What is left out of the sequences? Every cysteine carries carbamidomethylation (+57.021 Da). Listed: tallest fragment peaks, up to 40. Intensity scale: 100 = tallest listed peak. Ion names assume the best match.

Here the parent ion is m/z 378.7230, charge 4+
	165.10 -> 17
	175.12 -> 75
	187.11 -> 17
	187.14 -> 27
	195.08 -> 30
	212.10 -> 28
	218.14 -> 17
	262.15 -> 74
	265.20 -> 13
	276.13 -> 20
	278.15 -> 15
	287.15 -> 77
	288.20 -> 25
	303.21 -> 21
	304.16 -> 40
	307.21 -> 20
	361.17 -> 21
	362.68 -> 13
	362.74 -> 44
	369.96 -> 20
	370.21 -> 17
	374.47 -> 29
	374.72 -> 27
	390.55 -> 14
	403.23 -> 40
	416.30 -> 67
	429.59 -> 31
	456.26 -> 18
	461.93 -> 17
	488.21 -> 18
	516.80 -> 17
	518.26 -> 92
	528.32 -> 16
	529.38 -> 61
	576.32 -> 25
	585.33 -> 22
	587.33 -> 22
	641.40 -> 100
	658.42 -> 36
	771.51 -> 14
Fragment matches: y2+ (303.21) | y3+ (416.30) | y4+ (529.38) | y4++ (265.20) | y5+ (658.42) | y6+ (771.51) | y8++ (516.80) | y9++ (585.33) | y9+++ (390.55) | y11+++ (461.93) | y5-NH3+ (641.40) | y9-H2O++ (576.32) | b6-NH3++ (362.68) | parent-NH3++++ (374.47) | parent-NH3++++ isotope (374.72)
Leading candidate: KTLHTCLELLRK
Match probability: 99%
Matched intensity: 37%; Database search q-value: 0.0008; From protein: Double-strand break repair protein MRE11 (MRE11, P49959); Precursor neutral mass: 1510.863 Da; Stretches of unproven order: T2-L3, T5-C6, R11-K12

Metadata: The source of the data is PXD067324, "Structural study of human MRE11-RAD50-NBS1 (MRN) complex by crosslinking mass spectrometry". This sample is of Homo sapiens origin. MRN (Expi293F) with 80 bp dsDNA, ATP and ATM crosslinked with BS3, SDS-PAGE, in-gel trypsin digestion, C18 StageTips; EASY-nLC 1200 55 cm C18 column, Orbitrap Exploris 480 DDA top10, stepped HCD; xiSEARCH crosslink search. The sample: material: purified recombinant MRN complex with ATM and DNA; strain: Expi293F (expression host); treatment: BS3 crosslinking with 80 bp dsDNA, ATP and ATM; extract: in-gel trypsin digest. Digested with trypsin. Measurements were performed with Orbitrap Exploris 480 as the instrument. These are deconvoluted peaks, so an ion of higher charge, the precursor included, can appear at its 1+ m/z.